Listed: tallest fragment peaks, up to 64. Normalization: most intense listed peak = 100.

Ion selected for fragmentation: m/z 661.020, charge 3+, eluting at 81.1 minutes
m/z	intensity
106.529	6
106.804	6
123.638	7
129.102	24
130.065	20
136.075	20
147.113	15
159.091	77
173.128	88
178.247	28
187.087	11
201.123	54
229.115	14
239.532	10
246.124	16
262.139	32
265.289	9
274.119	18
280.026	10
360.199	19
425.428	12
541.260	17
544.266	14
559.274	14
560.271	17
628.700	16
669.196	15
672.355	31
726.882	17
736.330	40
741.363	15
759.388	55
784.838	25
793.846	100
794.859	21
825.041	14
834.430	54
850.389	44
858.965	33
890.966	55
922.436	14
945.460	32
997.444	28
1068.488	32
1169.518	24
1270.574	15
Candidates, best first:
1. TVLSQIFNEKDKNM[+15.9949]AVK, probability 0.90
Formula: C86H145N23O28S; Explained intensity: 32%; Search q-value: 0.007; Observed mass: 1980.038 Da; Residues whose order the peaks leave open: T1-V2, S4-Q5, I6-N13, M14-V16
Fragment matches:
106.529	6	unassigned
106.804	6	unassigned
123.638	7	unassigned
129.102	24	y1-H2O
130.065	20	unassigned
136.075	20	unassigned
147.113	15	y1
159.091	77	unassigned
173.128	88	a2
178.247	28	unassigned
187.087	11	unassigned
201.123	54	b2
229.115	14	unassigned
239.532	10	unassigned
246.124	16	unassigned
262.139	32	unassigned
265.289	9	unassigned
274.119	18	unassigned
280.026	10	unassigned
360.199	19	unassigned
425.428	12	unassigned
541.260	17	unassigned
544.266	14	unassigned
559.274	14	unassigned
560.271	17	unassigned
628.700	16	unassigned
669.196	15	unassigned
672.355	31	unassigned
726.882	17	y12++
736.330	40	unassigned
741.363	15	unassigned
759.388	55	b13++
784.838	25	unassigned
793.846	100	unassigned
794.859	21	unassigned
825.041	14	unassigned
834.430	54	y14++
850.389	44	unassigned
858.965	33	y15-CH4SO++
890.966	55	y15++
922.436	14	unassigned
945.460	32	unassigned
997.444	28	unassigned
1068.488	32	unassigned
1169.518	24	unassigned
1270.574	15	unassigned
Apparently also in the isolation window: KAEETISWLDSNTTASKEEFDDK [z=4] - y2 262.139, b5 559.274, b6 672.355, y8 997.444, y9 1068.488, y11 1270.574

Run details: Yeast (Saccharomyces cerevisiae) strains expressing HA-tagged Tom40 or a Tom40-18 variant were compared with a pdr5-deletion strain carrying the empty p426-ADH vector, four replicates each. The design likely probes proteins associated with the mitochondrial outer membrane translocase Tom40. Experimental condition: organism: Saccharomyces cerevisiae. Proteolysis: trypsin. The spectra were recorded with HCD fragmentation.